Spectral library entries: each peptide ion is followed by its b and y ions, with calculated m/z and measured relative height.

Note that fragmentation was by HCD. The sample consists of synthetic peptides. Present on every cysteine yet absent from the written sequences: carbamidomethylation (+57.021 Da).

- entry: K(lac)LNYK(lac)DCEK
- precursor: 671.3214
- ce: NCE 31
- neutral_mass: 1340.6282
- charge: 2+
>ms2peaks
(147.113; 309) <y1>
(276.155; 133) <y2>
(314.207; 1000) <b2>
(396.219; 24) <b5(2+)>
(428.250; 887) <b3>
(514.721; 6) <y7(2+)>
(551.213; 8) <y4>
(591.314; 207) <b4>
(791.430; 27) <b5>
(906.457; 65) <b6>
(1028.435; 4) <y7>
(1195.530; 3) <b8>
$$$$

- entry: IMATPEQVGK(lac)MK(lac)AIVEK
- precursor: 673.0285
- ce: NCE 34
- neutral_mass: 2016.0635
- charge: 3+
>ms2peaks
(147.113; 649) <y1>
(245.132; 763) <b2>
(276.155; 420) <y2>
(316.169; 229) <b3>
(375.224; 689) <y3>
(417.217; 371) <b4>
(488.308; 499) <y4>
(559.345; 577) <y5>
(643.312; 149) <b6>
(759.461; 653) <y6>
(771.371; 210) <b7>
(800.934; 210) <y13(2+)>
(870.439; 90) <b8>
(890.502; 839) <y7>
(927.460; 121) <b9>
(1090.618; 214) <y8>
(1147.639; 1000) <y9>
(1246.708; 285) <y10>
(1374.766; 82) <y11>
$$$$

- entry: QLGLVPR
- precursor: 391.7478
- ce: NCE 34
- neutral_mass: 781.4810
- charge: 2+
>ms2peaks
(175.119; 271) <y1>
(242.150; 17) <b2>
(272.172; 507) <y2>
(299.171; 11) <b3>
(371.240; 336) <y3>
(484.324; 90) <y4>
(541.346; 1000) <y5>
(654.430; 117) <y6>
$$$$

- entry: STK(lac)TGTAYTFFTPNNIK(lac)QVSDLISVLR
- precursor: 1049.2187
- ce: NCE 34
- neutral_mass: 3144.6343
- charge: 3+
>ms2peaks
(175.119; 301) <y1>
(288.203; 244) <y2>
(474.303; 429) <y4>
(587.388; 174) <y5>
(700.472; 340) <y6>
(815.499; 183) <y7>
(884.502; 172) <y15(2+)>
(902.531; 843) <y8>
(1001.599; 524) <y9>
(1129.658; 643) <y10>
(1329.774; 1000) <y11>
(1442.858; 130) <y12>
(1767.996; 249) <y15>
$$$$

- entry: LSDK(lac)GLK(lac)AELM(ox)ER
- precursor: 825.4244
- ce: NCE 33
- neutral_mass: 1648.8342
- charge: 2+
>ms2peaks
(175.119; 301) <y1>
(201.123; 169) <b2>
(304.162; 165) <y2>
(316.150; 290) <b3>
(451.197; 180) <y3>
(482.742; 22) <y7(2+)>
(516.266; 78) <b4>
(539.284; 22) <y8(2+)>
(564.281; 306) <y4>
(573.288; 268) <b5>
(667.853; 58) <y10(2+)>
(686.372; 121) <b6>
(693.324; 349) <y5>
(764.361; 1000) <y6>
(886.488; 32) <b7>
(957.525; 17) <b8>
(964.477; 796) <y7>
(1077.561; 250) <y8>
(1134.582; 893) <y9>
(1334.698; 73) <y10>
(1449.725; 66) <y11>
(1536.757; 40) <y12>
$$$$

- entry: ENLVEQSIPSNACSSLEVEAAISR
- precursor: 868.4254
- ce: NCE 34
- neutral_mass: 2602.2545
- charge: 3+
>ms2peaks
(175.119; 960) <y1>
(244.093; 425) <b2>
(262.151; 204) <y2>
(357.177; 670) <b3>
(375.235; 242) <y3>
(446.272; 272) <y4>
(456.245; 280) <b4>
(517.309; 417) <y5>
(646.352; 682) <y6>
(745.420; 730) <y7>
(845.907; 454) <y16(2+)>
(874.463; 1000) <y8>
(913.463; 146) <b8>
(987.547; 288) <y9>
(1074.579; 490) <y10>
(1161.611; 794) <y11>
(1321.642; 713) <y12>
$$$$

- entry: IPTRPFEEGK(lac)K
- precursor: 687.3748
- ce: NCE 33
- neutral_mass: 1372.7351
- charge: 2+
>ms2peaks
(147.113; 353) <y1>
(211.144; 36) <b2>
(347.229; 179) <y2>
(404.250; 261) <y3>
(468.293; 148) <b4>
(485.753; 33) <b8(2+)>
(531.783; 20) <y8(2+)>
(533.293; 163) <y4>
(582.306; 27) <y9(2+)>
(614.322; 42) <b10(2+)>
(630.833; 1000) <y10(2+)>
(662.336; 47) <y5>
(712.414; 43) <b6>
(809.404; 35) <y6>
(841.457; 193) <b7>
(906.457; 214) <y7>
(970.499; 255) <b8>
(1027.521; 283) <b9>
(1062.558; 42) <y8>
(1163.605; 137) <y9>
(1227.637; 366) <b10>
(1260.658; 269) <y10>
$$$$

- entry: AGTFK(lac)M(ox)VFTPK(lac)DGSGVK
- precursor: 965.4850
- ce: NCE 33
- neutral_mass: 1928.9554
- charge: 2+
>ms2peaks
(129.066; 10) <b2>
(147.113; 66) <y1>
(230.114; 112) <b3>
(246.181; 27) <y2>
(303.203; 57) <y3>
(377.182; 42) <b4>
(390.235; 60) <y4>
(430.230; 18) <y8(2+)>
(447.256; 317) <y5>
(536.263; 14) <b9(2+)>
(562.283; 187) <y6>
(577.298; 66) <b5>
(677.340; 23) <y12(2+)>
(724.333; 37) <b6>
(762.399; 55) <y7>
(777.398; 22) <y13(2+)>
(814.387; 22) <b14(2+)>
(823.402; 29) <b7>
(859.452; 1000) <y8>
(960.500; 423) <y9>
(970.470; 16) <b8>
(1071.518; 18) <b9>
(1107.568; 520) <y10>
(1206.636; 271) <y11>
(1353.672; 122) <y12>
(1553.788; 49) <y13>
$$$$

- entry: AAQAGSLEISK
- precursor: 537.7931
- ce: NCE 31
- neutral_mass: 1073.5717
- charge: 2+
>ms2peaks
(143.081; 1000) <b2>
(147.113; 498) <y1>
(234.145; 365) <y2>
(271.140; 564) <b3>
(295.181; 34) <y5(2+)>
(347.229; 218) <y3>
(399.199; 54) <b5>
(402.727; 20) <y8(2+)>
(476.271; 286) <y4>
(486.231; 63) <b6>
(589.356; 209) <y5>
(599.315; 22) <b7>
(676.388; 152) <y6>
(733.409; 762) <y7>
(804.446; 786) <y8>
(932.505; 311) <y9>
(1003.542; 24) <y10>
$$$$

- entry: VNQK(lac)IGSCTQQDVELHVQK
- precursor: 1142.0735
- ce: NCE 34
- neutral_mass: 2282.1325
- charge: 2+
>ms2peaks
(214.119; 355) <b2>
(275.171; 234) <y2>
(342.177; 807) <b3>
(511.299; 513) <y4>
(542.293; 1000) <b4>
(624.383; 328) <y5>
(753.425; 224) <y6>
(852.494; 319) <y7>
(967.521; 194) <y8>
$$$$

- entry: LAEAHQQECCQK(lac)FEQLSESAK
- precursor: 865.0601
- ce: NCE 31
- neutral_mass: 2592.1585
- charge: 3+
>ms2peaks
(147.113; 251) <y1>
(185.128; 188) <b2>
(218.150; 38) <y2>
(305.182; 329) <y3>
(314.171; 54) <b3>
(434.225; 203) <y4>
(454.217; 261) <b8(2+)>
(519.759; 64) <y9(2+)>
(521.257; 375) <y5>
(522.267; 124) <b5>
(619.817; 103) <y10(2+)>
(634.341; 296) <y6>
(650.326; 147) <b6>
(683.846; 44) <y11(2+)>
(762.399; 469) <y7>
(843.877; 71) <y13(2+)>
(891.442; 707) <y8>
(907.427; 135) <b8>
(1036.962; 71) <b16(2+)>
(1038.510; 1000) <y9>
(1238.626; 171) <y10>
(1355.547; 37) <b11>
(1366.685; 115) <y11>
$$$$

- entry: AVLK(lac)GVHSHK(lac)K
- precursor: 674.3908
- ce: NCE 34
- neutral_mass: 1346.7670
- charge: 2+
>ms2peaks
(147.113; 325) <y1>
(171.113; 609) <b2>
(284.197; 160) <b3>
(347.229; 358) <y2>
(484.288; 118) <y3>
(532.796; 412) <y8(2+)>
(571.320; 295) <y4>
(589.338; 561) <y9(2+)>
(638.872; 154) <y10(2+)>
(708.379; 329) <y5>
(777.462; 120) <b7>
(807.447; 169) <y6>
(864.469; 1000) <y7>
(1001.553; 91) <b9>
(1064.585; 559) <y8>
(1177.669; 418) <y9>
$$$$

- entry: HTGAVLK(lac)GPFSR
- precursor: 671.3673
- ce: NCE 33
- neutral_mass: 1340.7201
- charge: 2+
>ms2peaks
(175.119; 296) <y1>
(239.114; 546) <b2>
(262.151; 40) <y2>
(367.172; 150) <b4>
(466.241; 115) <b5>
(506.272; 52) <y4>
(563.294; 345) <y5>
(579.325; 47) <b6>
(763.410; 230) <y6>
(779.441; 70) <b7>
(876.494; 345) <y7>
(975.562; 192) <y8>
(1046.599; 105) <y9>
(1103.621; 1000) <y10>
(1204.668; 647) <y11>
$$$$